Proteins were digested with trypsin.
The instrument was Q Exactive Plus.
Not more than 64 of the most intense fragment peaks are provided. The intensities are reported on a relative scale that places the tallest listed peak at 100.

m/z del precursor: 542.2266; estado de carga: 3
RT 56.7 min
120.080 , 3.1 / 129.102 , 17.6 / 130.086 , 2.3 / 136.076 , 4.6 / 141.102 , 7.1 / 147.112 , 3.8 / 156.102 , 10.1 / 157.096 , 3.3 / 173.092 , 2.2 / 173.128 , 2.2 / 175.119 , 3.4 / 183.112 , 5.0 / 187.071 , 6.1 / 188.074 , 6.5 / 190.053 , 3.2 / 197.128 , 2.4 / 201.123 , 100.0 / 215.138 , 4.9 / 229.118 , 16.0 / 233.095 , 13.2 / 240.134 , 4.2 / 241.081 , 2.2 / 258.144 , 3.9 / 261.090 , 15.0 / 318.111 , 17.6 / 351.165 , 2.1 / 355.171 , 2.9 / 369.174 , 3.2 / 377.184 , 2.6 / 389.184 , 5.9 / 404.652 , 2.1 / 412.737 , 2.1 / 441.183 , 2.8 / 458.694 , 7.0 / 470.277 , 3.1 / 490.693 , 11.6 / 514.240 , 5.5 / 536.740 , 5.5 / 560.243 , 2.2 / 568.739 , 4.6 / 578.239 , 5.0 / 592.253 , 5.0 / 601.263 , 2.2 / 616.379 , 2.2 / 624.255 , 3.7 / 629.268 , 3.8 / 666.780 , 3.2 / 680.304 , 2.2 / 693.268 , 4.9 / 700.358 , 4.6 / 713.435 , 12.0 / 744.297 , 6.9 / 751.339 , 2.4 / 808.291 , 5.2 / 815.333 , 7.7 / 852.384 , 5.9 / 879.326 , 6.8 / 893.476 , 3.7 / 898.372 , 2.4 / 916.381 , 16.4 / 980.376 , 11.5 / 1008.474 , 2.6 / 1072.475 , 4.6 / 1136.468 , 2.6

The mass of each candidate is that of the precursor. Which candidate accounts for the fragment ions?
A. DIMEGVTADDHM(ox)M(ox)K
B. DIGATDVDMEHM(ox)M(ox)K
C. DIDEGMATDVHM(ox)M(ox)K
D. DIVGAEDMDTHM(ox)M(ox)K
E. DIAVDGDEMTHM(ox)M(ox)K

(A)

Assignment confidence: confident, 99%
Matched peaks: y(1) +K = 147.112, y(3) +M(ox)M(ox) = 441.183, y(4) +H = 578.239, y(5) +D = 693.268, y(6) +D = 808.291, y(6)^2+ = 404.652, y(7) +A = 879.326, y(8) +T = 980.376, y(8)^2+ = 490.693, y(10) +GV = 1136.468, y(10)^2+ = 568.739, b(2) +DI = 229.118, y(1)-H2O = 129.102, y(1)-NH3 = 130.086, y(3)-CH4SO = 377.184, y(4)-CH4SO = 514.240, y(5)-CH4SO = 629.268, y(6)-CH4SO = 744.297, y(7)-CH4SO = 815.333, y(8)-CH4SO = 916.381, y(8)-CH4SO^2+ = 458.694, y(10)-CH4SO = 1072.475, y(10)-CH4SO^2+ = 536.740, y(11)-H2O^2+ = 624.255, a(2) = 201.123, internal GV = 157.096, internal TA = 173.092, internal EG = 187.071, internal ME-CO = 233.095, internal GVT-H2O = 240.134, internal GVT = 258.144, internal ME = 261.090, internal MEG = 318.111